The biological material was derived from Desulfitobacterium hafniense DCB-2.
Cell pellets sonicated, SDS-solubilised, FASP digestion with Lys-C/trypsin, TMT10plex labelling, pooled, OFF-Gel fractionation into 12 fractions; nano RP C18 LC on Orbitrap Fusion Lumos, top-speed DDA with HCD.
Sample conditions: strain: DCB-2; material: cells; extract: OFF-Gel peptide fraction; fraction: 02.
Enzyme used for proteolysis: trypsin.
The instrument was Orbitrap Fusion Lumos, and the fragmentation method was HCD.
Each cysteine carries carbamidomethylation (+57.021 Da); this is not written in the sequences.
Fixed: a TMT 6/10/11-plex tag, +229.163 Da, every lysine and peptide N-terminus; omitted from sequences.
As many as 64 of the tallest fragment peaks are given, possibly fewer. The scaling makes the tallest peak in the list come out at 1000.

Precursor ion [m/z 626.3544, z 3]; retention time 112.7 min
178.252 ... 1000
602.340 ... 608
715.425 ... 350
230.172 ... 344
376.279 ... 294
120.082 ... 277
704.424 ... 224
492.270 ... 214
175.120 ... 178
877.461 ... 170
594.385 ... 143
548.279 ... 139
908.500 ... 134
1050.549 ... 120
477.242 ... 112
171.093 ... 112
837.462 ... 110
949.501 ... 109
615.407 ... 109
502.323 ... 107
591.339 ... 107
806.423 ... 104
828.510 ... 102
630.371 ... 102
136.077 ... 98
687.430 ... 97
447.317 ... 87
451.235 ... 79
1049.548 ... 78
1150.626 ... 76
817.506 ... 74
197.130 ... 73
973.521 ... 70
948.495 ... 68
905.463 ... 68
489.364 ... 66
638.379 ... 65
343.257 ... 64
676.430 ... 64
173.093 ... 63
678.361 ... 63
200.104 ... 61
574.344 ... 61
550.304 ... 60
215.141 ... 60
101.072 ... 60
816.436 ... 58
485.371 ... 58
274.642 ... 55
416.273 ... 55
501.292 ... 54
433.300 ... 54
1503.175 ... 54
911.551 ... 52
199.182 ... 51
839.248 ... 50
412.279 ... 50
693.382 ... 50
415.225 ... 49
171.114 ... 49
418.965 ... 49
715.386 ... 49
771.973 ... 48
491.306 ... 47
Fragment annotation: 101.07 imm Q, 120.08 imm F, 175.12 y1+, 230.17 cleaved tag, 416.27 b2+, 451.24 y3+, 550.30 y4+, 574.34 a4+, 602.34 b4+, 678.36 y5+, 687.43 a5+, 715.43 b5+, 806.42 y6+, 828.51 b6+, 877.46 y7+, 911.55 b7-H2O+, 948.50 y8+, 1049.55 y9+
Interpretation: VSGEIITAAQQVFER
Match probability: 0.99
Other possibilities: none
Modifications: only the fixed ones | Calculated mass: 1876.0257 Da | Precursor error: +8.3 ppm | Bonds covered: 11 of 14 | Organism: Desulfitobacterium hafniense | Order not fixed by the main ion series: V1-S2, G3-E4, F13-E14